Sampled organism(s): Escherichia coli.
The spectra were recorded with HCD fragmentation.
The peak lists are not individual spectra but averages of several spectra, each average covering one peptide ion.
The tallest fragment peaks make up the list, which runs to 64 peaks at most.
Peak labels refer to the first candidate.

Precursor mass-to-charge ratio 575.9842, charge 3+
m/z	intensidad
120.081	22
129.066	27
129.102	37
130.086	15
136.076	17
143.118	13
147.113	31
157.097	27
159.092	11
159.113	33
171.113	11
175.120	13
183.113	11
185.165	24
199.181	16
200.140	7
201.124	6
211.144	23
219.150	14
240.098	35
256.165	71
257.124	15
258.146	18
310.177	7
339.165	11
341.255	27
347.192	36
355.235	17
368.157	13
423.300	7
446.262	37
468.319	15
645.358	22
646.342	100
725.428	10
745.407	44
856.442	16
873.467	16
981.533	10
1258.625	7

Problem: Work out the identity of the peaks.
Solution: 147.11 is y1 +K, 347.19 is y3 +AQ(deam), 446.26 is y4 +V, 646.34 is y6 +AE, 745.41 is y7 +V, 873.47 is y8 +Q, 1258.63 is y12, 157.10 is b2 +VG, 256.17 is b3 +V, 468.32 is b5 +IV, 981.53 is b10, 130.09 is y1-17, 258.15 is y2-18, 856.44 is y8-17, 129.10 is a2, 129.07 is internal-GA, 143.12 is internal-VA-28, 171.11 is internal-VA, 257.12 is internal-QQ

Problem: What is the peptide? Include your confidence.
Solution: VGVIVGAEQQVAEVAQ(deam)K [high, 99%]